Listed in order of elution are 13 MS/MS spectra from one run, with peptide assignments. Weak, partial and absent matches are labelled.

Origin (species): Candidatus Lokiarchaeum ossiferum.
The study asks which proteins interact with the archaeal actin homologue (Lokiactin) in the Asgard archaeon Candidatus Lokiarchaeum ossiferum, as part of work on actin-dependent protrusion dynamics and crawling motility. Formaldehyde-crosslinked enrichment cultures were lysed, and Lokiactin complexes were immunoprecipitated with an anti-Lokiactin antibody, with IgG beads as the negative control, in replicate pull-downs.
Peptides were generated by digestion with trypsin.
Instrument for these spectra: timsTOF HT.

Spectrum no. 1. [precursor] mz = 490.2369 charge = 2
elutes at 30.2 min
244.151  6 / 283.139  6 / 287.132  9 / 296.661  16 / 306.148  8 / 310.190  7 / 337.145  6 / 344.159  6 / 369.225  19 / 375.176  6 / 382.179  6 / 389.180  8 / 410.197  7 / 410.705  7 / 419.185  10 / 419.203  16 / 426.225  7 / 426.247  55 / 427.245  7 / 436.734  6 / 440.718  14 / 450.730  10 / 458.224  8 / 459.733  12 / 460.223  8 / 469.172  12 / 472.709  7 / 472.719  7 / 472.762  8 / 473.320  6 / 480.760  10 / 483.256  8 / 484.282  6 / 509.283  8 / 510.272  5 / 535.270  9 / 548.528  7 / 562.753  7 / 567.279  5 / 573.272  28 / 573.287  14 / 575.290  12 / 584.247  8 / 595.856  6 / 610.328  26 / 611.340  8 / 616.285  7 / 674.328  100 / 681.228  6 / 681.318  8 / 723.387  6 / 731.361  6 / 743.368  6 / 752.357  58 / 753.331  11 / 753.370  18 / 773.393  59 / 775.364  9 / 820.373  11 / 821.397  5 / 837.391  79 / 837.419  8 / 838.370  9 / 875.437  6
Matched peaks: y3 at 369.225 | y4 at 426.247 | y5 at 573.287 | y6 at 674.328 | y7 at 837.391 | y7++ at 419.203 | b2 at 306.148 | y5-CH4SO at 509.283 | y7-CH4SO at 773.393 | y7-NH3 at 820.373 | y7-H2O++ at 410.197 | b3-H2O at 389.180
Shortlist:
* [+43.0058]-VYTM[+15.9949]GPPR (confidence 85%)
PTMs: carbamylation on the N-terminus and oxidation on M4
Matched intensity: 43%
Residues whose order the peaks leave open: P6-R8

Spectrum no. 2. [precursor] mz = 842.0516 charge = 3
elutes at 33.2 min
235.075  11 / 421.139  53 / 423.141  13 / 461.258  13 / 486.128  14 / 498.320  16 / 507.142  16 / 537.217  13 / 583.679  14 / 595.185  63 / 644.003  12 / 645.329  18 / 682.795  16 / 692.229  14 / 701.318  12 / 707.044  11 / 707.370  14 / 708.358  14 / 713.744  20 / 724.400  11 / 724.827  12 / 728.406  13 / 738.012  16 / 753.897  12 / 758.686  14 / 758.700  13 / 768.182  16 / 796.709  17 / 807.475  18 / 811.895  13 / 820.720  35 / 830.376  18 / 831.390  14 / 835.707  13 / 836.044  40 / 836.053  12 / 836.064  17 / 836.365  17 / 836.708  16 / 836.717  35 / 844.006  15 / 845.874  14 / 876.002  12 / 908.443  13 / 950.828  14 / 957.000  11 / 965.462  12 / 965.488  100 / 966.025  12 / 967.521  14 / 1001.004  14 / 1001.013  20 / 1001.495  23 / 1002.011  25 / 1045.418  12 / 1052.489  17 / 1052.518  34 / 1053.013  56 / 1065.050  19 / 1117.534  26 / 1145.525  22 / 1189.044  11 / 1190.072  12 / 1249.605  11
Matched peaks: y20++ at 965.488 | y21++ at 1001.004 | y22++ at 1052.518 | y24++ at 1145.525 | y25++ at 1189.044 | b2 at 235.075 | b4 at 421.139 | b6 at 595.185 | b7 at 692.229 | y15-H2O++ at 708.358 | y19-NH3++ at 908.443 | precursor-CH4SO+++ at 820.720 | precursor-H2O+++ at 836.044 | precursor-NH3+++ at 836.365 | y22++ isotope at 1053.013
Shortlist:
* M[+15.9949]SGECAPNVSVSVSTSHTTISGGGSR (confidence 30%)

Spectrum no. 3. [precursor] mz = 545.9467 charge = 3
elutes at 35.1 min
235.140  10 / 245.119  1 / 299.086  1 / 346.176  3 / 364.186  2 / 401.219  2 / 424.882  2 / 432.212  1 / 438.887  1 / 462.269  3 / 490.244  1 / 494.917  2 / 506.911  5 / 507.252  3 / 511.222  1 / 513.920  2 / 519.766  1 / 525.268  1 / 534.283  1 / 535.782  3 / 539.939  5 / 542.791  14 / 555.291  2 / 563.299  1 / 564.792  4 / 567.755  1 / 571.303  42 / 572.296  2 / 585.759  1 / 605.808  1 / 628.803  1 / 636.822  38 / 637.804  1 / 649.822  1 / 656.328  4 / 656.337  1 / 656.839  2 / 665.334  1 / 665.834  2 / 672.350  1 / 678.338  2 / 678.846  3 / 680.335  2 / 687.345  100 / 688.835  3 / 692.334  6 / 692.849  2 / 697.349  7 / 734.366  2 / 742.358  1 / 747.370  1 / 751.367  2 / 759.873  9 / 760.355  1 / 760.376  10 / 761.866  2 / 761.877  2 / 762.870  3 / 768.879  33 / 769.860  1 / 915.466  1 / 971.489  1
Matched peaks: y4 at 462.269 | y6 at 734.366 | y9++ at 542.791 | y10++ at 571.303 | y11++ at 636.822 | y11+++ at 424.882 | y12++ at 687.345 | y13++ at 768.879 | b3 at 364.186 | y9-NH3++ at 534.283 | y12-H2O++ at 678.338 | y13-H2O++ at 759.873 | y13-NH3++ at 760.355 | b3-H2O at 346.176 | precursor-H2O+++ at 539.939 | y12-H2O++ isotope at 678.846 | y13-H2O++ isotope at 760.376
Shortlist:
* VYTMGPPRE[+14.0157]ELSSR (confidence 45%)
* VYTMGPPREE[+14.0157]LSSR (confidence 45%)
Too few site-determining ions to place the modification firmly.

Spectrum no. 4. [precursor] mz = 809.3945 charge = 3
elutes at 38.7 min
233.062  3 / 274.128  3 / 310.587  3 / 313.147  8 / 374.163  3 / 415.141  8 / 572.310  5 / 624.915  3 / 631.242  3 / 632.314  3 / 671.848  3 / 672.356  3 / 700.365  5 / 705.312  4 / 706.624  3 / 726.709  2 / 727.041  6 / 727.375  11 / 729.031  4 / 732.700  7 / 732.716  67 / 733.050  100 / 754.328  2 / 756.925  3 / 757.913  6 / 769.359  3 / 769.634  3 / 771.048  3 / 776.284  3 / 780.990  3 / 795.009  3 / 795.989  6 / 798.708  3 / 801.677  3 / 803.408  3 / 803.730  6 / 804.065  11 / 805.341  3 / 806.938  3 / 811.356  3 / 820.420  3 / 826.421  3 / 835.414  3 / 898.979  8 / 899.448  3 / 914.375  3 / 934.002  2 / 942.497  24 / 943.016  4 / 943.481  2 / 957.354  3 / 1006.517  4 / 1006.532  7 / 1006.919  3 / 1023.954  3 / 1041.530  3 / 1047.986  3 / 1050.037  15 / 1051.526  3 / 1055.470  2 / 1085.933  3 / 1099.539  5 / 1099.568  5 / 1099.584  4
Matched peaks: y12++ at 671.848 | y13++ at 700.365 | y17++ at 898.979 | y18++ at 942.497 | y19++ at 1006.517 | y20++ at 1050.037 | y21+++ at 732.716 | y22+++ at 771.048 | b4 at 415.141 | b9 at 914.375 | y20-NH3++ at 1041.530 | b15-NH3++ at 769.359 | b20-NH3++ at 1047.986 | precursor-H2O+++ at 803.408 | precursor-NH3+++ at 803.730 | y21+++ isotope at 733.050 | precursor-NH3+++ isotope at 804.065
Shortlist:
* DDPSQSANVLGEAQK[+14.0157]LNDSQAPK (confidence 15%)
* DDPSQSANVLGE[+14.0157]AQKLNDSQAPK (confidence 15%)
* DDPSQSANVLGEAQKLND[+14.0157]SQAPK (confidence 10%)
Too few site-determining ions to place the modification firmly.

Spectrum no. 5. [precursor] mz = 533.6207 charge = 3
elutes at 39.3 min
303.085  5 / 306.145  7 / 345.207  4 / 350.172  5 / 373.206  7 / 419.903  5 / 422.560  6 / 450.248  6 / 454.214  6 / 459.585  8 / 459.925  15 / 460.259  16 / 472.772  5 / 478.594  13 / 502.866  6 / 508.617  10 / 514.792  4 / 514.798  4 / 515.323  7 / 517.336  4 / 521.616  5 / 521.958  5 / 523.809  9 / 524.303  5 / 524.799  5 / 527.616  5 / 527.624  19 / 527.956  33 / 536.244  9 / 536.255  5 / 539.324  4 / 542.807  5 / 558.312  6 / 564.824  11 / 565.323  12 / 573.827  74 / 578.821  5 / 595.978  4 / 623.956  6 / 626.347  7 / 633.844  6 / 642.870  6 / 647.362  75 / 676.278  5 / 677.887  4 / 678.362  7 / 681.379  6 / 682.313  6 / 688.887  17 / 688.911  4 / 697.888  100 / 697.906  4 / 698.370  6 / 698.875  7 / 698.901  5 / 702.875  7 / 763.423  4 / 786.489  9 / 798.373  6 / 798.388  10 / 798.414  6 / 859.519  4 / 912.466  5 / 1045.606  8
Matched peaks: y4 at 515.323 | y6 at 786.489 | y8++ at 472.772 | y9 at 1045.606 | y10++ at 573.827 | y11++ at 647.362 | y12++ at 697.888 | b3 at 306.145 | y9-NH3++ at 514.792 | y10-H2O++ at 564.824 | y10-NH3++ at 565.323 | y12-H2O++ at 688.887 | b5-H2O at 536.255 | precursor-H2O+++ at 527.616 | precursor-NH3+++ at 527.956 | internal-TFT at 350.172
Shortlist:
* GFTFTTSAEK[+14.0157]QIVR (confidence 45%)
* GFTFTTSAE[+14.0157]KQIVR (confidence 45%)
Too few site-determining ions to place the modification firmly.

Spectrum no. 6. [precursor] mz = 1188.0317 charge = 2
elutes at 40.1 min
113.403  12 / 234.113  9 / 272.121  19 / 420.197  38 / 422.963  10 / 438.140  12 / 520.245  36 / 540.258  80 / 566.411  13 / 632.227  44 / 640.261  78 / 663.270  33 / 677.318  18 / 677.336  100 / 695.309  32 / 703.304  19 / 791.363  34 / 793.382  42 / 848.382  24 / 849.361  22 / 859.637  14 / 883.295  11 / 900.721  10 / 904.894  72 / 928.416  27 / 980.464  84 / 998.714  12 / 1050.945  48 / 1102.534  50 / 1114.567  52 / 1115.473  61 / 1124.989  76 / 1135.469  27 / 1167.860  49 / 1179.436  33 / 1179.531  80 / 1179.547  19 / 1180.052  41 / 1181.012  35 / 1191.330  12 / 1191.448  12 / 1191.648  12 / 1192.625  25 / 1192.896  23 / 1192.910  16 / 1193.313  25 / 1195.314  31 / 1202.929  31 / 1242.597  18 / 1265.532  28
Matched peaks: y4 at 540.258 | y5 at 677.318 | y6 at 791.363 | y7 at 928.416 | y14++ at 848.382 | b3 at 272.121 | b5 at 520.245
Shortlist:
* GDVFTC[+57.0215]SVMHEALHNHYTQ[+0.9840]K (confidence 55%)

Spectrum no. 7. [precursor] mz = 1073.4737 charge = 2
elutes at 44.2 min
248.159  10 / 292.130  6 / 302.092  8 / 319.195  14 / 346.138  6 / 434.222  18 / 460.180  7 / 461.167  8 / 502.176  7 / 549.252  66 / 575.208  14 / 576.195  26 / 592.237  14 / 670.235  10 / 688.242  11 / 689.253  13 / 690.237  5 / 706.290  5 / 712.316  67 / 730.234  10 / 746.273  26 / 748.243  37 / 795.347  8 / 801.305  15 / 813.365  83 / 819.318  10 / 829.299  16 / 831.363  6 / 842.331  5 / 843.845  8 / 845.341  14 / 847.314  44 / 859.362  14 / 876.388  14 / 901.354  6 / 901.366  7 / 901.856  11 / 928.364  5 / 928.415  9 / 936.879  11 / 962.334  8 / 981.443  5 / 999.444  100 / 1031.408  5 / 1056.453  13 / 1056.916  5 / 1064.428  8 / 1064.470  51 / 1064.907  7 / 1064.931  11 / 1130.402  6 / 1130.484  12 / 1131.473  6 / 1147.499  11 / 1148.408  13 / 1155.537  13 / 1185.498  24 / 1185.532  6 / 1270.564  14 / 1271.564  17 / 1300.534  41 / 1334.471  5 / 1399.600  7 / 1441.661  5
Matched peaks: nothing assigned
Shortlist: no confident match

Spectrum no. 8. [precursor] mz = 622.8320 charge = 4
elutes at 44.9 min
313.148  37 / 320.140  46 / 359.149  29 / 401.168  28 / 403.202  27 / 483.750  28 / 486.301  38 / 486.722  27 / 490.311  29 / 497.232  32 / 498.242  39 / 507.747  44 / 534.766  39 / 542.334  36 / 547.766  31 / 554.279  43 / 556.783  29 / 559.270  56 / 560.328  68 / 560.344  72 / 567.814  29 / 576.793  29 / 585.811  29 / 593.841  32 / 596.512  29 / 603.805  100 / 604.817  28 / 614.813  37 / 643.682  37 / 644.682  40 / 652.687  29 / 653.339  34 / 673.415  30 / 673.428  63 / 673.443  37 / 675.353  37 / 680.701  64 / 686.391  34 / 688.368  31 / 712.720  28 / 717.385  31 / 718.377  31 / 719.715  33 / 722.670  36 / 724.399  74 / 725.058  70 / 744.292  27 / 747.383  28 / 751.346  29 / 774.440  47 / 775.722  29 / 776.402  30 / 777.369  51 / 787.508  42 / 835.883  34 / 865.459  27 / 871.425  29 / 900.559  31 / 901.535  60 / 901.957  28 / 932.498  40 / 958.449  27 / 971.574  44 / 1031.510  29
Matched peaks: y5 at 560.344 | y6 at 673.428 | y8 at 900.559 | y9++ at 486.301 | y11++ at 593.841 | y18+++ at 643.682 | y5-H2O at 542.334
Shortlist:
* NGFIQSLKDDPSQSANLLAEAK[+14.0157]K (confidence 20%)
* NGFIQSLKDDPSQSANLLAE[+14.0157]AKK (confidence 20%)
Too few site-determining ions to place the modification firmly.

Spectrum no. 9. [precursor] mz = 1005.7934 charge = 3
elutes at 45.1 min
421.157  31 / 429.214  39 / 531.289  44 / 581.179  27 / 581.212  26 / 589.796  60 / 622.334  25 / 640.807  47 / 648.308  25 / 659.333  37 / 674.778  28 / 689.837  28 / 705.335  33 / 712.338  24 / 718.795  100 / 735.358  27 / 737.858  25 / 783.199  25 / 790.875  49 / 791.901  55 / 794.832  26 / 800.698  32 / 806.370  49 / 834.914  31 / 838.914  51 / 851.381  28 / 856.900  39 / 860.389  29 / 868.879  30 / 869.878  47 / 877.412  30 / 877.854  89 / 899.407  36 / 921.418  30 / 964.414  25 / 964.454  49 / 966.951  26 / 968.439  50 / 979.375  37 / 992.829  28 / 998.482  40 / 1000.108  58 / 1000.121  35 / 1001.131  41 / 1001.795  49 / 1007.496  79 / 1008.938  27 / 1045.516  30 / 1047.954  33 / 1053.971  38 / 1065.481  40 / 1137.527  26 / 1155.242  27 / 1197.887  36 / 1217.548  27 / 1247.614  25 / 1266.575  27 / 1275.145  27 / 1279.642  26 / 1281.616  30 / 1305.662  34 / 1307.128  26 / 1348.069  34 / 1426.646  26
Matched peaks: y5 at 648.308 | y7 at 877.412 | y8 at 964.454 | y9 at 1065.481 | y10++ at 589.796 | y11 at 1279.642 | y21++ at 1217.548 | y7-NH3 at 860.389 | b26-NH3++ at 1426.646 | precursor-NH3+++ at 1000.121
Shortlist:
* TPQN[-17.0265]SADC[+57.0215]TYNLSSTLTLTSTQYNSHK (confidence 20%)
* TPQ[-17.0265]NSADC[+57.0215]TYNLSSTLTLTSTQYNSHK (confidence 10%)
* TPQNSADC[+57.0215]TYN[-17.0265]LSSTLTLTSTQYNSHK (confidence 5%)
Too few site-determining ions to place the modification firmly.

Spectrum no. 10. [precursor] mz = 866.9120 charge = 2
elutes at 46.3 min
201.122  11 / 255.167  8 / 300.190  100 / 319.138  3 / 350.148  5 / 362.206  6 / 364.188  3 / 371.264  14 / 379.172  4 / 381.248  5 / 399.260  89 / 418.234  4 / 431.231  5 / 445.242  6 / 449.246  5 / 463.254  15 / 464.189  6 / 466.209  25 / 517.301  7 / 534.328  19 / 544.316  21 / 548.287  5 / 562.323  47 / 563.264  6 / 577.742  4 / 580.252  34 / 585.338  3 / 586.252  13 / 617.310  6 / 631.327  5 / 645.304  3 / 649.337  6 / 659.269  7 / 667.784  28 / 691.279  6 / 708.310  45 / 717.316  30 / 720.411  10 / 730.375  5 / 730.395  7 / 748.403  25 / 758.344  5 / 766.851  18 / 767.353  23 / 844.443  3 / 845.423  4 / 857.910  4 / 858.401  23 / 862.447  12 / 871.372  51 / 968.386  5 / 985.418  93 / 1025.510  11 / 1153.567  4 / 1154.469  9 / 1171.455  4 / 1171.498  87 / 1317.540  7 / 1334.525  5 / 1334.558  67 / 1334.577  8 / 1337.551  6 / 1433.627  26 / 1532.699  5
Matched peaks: nothing assigned
Shortlist: no reliable match

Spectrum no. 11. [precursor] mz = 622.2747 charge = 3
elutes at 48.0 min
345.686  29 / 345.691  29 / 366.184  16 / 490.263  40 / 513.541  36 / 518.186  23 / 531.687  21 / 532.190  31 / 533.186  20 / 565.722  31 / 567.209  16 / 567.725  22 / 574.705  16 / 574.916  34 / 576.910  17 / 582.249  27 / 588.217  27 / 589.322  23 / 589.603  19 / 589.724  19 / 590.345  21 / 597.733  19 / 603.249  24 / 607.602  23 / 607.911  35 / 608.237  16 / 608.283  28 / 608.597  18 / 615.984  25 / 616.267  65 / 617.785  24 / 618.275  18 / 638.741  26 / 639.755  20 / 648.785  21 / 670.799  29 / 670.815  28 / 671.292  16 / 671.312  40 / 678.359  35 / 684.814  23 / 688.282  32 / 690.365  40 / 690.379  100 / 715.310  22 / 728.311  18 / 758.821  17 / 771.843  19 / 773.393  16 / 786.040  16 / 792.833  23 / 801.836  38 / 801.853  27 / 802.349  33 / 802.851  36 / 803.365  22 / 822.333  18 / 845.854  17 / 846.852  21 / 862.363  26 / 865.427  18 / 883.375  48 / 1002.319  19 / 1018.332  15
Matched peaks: y4 at 490.263 | y5 at 589.322 | y6 at 690.379 | y6++ at 345.691 | y12++ at 670.799 | y14++ at 801.836 | y15++ at 883.375 | y14-H2O++ at 792.833 | a3 at 366.184 | precursor-H2O+++ at 616.267
Shortlist:
* VYMMPDGETITVSVER + a calcium ion in place of two protons (+37.947 Da) (site open) (confidence 40%)

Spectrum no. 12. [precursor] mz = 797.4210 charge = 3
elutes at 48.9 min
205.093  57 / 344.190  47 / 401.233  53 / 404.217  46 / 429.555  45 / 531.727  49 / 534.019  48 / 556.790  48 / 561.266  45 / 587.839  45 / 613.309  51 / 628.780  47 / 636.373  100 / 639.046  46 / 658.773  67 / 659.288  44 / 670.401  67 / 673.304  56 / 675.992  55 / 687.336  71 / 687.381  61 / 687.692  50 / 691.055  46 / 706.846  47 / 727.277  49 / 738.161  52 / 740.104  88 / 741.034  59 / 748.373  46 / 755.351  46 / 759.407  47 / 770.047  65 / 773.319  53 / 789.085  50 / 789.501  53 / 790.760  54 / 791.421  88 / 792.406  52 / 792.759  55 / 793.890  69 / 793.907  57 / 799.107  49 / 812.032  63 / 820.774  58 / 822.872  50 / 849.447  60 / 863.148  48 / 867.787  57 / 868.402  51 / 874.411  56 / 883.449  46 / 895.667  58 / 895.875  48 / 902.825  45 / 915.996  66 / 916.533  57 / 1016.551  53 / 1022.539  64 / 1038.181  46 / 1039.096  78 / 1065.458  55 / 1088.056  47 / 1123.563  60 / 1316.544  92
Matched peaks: nothing assigned
Shortlist: not identified

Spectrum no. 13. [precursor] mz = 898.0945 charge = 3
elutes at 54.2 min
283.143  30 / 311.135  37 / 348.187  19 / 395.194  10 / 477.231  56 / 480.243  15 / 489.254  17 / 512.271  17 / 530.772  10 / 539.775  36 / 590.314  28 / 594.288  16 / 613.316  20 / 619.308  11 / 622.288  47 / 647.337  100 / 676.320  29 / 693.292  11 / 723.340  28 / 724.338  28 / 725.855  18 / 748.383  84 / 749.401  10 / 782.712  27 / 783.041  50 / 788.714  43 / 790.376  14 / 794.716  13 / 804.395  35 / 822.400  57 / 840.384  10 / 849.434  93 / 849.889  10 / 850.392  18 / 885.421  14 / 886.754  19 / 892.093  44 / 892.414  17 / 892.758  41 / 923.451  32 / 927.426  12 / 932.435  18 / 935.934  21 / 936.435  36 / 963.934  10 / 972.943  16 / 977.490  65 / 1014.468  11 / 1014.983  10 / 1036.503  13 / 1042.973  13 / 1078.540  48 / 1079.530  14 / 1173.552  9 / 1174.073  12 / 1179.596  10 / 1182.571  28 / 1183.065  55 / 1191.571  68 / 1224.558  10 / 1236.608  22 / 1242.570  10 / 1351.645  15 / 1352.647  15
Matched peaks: y3 at 348.187 | y4 at 477.231 | y5 at 590.314 | y6 at 647.337 | y7 at 748.383 | y8 at 849.434 | y9 at 977.490 | y9++ at 489.254 | y10 at 1078.540 | y10++ at 539.775 | y11 at 1179.596 | y12 at 1236.608 | y13 at 1351.645 | y13++ at 676.320 | y14++ at 725.855 | y15++ at 790.376 | y16++ at 885.421 | y17++ at 935.934 | y22++ at 1191.571 | y22+++ at 794.716 | b2 at 311.135 | b5 at 622.288 | b6 at 723.340 | b7 at 822.400 | b8 at 923.451 | b10 at 1242.570 | y9-H2O++ at 480.243 | y10-H2O++ at 530.772 | y17-NH3++ at 927.426 | y22-H2O++ at 1182.571 | y22-NH3++ at 1183.065 | b7-H2O at 804.395 | b10-H2O at 1224.558 | a2 at 283.143 | precursor-H2O+++ at 892.093 | precursor-NH3+++ at 892.414 | internal-PDVTV at 512.271 | internal-PDVTVT at 613.316 | y17++ isotope at 936.435 | y13 isotope at 1352.647
Shortlist:
* YFPDVTVTW[+3.9949]EVDGTTQTTGIENSK (confidence 90%)
PTMs: oxidation to kynurenine on W9
Matched intensity: 76%
Residues whose order the peaks leave open: Y1-F2, P3-V5, N22-K24